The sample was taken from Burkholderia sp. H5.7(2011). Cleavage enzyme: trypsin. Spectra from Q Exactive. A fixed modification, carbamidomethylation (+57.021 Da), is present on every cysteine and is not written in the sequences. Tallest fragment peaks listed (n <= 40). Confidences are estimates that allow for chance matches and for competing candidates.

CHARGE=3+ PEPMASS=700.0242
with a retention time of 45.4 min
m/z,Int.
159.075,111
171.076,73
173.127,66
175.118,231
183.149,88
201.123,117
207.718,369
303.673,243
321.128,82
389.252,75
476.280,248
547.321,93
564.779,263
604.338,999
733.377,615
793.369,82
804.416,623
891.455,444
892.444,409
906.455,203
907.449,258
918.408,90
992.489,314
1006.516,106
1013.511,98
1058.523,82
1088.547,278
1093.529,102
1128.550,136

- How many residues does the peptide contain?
  It has 20 residues.

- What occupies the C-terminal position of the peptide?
  Arginine, R.

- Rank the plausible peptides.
  IDKSFLSDVTTSAEGASLTR (99%)

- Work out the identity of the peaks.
    159.08 int(SA)
  175.12 y1
  201.12 a2
  389.25 y3
  476.28 y4
  547.32 y5
  604.34 y6
  733.38 y7
  804.42 y8
  891.46 y9
  906.46 b8
  992.49 y10
  1088.55 b10-H2O
  1093.53 y11

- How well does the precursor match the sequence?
  From the calculated m/z, 700.0269, an error of -3.9 ppm follows.

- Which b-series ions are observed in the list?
  b8.

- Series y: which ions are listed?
  y1, y3, y4, y5, y6, y7, y8, y9, y10 and y11.